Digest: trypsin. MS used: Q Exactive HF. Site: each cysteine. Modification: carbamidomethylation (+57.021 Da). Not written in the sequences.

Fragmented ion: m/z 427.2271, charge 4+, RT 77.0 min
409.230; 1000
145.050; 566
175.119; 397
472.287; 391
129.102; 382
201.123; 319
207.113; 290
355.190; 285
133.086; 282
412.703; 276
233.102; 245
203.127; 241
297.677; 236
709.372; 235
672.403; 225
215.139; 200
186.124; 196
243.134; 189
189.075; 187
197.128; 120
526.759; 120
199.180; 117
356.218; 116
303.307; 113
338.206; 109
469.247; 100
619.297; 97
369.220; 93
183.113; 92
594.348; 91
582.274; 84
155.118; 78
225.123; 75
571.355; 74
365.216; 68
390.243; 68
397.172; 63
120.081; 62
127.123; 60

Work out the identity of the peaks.
175.119 [y1+ +R], 409.230 [y3+ +PH], 594.348 [y5+ +GK], 297.677 [y5++], 709.372 [y6+ +D], 355.190 [y6++], 412.703 [y7++ +N(deam)], 469.247 [y8++ +L], 526.759 [y9++ +D], 619.297 [y11++ +GQ], 243.134 [b2+ +EL], 356.218 [b3+ +L], 582.274 [y10-NH3++], 225.123 [b2-H2O+], 338.206 [b3-H2O+], 215.139 [a2+], 186.124 [GK internal]

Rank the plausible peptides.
{"ELLLGQDLN(deam)DGKPHR": "high, 99%"}

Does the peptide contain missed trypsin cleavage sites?
No.

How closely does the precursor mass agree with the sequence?
Referenced to the computed m/z of 427.2272, the error is -0.1 ppm.

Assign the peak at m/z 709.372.
The peak at m/z 709.372 is y6+: the last 6 residues (DGKPHR), charge 1+.

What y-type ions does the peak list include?
y1, y3, y5, y6, y7, y8, y9 and y11.